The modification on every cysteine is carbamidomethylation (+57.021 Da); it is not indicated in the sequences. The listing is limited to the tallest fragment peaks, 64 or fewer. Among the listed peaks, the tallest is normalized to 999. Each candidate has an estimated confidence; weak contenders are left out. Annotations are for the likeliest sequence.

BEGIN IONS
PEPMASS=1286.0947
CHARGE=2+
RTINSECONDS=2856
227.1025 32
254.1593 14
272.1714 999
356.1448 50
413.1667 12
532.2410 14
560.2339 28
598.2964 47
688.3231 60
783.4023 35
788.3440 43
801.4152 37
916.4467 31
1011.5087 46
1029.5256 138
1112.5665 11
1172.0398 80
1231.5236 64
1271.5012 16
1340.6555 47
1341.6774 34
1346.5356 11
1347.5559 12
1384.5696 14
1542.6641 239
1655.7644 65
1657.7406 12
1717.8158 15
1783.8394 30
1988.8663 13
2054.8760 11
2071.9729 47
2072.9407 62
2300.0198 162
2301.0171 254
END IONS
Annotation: 272.1714 [y2 +PR]; 598.2964 [y5 +PND]; 1231.5236 [y9]; 1346.5356 [y10 +D]; 1542.6641 [y12 +PV]; 1655.7644 [y13 +L]; 1783.8394 [y14 +K]; 1172.0398 [y19++]; 788.3440 [b7]; 916.4467 [b8 +K]; 1029.5256 [b9 +L]; 1340.6555 [b12 +PVD]; 2300.0198 [b19]; 254.1593 [y2-H2O]; 1011.5087 [b9-H2O]; 227.1025 [internal EP]; 356.1448 [internal EPE]; 413.1667 [internal PEAD]; 560.2339 [internal PEADF]; 2301.0171 [b19 isotope]
Best hit: VEPEADFKLPVDFYCYPNDPR
Certainty: fairly high, 90%
Modifications: only the fixed ones; Elemental formula: C118H167N27O36S; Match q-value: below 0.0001; Stretches of unproven order: V1-E2, P3-F7, P10-V11, F13-Y16, P17-D19, P20-R21

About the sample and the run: Species: Nezara viridula. Salivary gland proteomes of two phytophagous stink bugs, the invasive brown marmorated stink bug and the native southern green stink bug, were characterised by LC-MS/MS to compare salivary protein functions relevant to plant-insect interactions. This part of the dataset holds the southern green stink bug sample. The sample: material: salivary glands; sex and stage: mature female; extract: soluble protein extract, trypsin digest. Proteins were proteolysed with trypsin. The mass spectrometer used for acquisition was Q Exactive Plus.